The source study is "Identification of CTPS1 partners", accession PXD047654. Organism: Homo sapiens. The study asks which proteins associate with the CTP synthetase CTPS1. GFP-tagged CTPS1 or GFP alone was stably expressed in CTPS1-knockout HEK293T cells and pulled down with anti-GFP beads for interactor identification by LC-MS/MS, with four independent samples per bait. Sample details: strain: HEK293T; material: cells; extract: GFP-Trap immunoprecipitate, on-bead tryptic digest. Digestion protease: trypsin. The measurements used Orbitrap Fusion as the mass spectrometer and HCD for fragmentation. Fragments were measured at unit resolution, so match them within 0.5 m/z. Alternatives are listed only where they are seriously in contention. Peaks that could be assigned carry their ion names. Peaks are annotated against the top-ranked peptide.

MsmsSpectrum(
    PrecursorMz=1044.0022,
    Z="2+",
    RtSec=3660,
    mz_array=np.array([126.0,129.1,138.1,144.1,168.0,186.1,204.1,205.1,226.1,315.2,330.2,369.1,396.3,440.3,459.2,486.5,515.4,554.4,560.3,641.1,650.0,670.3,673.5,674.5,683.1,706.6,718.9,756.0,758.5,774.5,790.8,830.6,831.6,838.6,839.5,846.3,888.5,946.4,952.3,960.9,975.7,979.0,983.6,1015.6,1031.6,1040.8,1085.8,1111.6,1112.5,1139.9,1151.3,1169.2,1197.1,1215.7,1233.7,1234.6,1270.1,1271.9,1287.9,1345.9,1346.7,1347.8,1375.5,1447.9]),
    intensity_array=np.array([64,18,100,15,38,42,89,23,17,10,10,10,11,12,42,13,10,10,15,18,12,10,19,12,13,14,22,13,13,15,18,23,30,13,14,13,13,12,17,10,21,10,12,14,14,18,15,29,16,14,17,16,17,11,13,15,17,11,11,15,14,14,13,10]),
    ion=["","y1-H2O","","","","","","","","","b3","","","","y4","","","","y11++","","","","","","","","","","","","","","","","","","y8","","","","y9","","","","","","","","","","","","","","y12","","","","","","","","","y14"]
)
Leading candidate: SELFYTLNGSSVDSQPQSK
ID confidence: 90%
Modified residues: none | Monoisotopic mass: 2085.9855 Da | Explained intensity: 12% | Bond coverage: 7 of 18 | Protein: Ubiquitin carboxyl-terminal hydrolase CYLD (CYLD, Q9NQC7) | Position in protein: 352-370 | Precursor neutral mass: 2085.990 Da | Order not shown by the fragments: S1-L3, F4-Y5, T6-L7, G9-S10, V12-Q15, P16-K19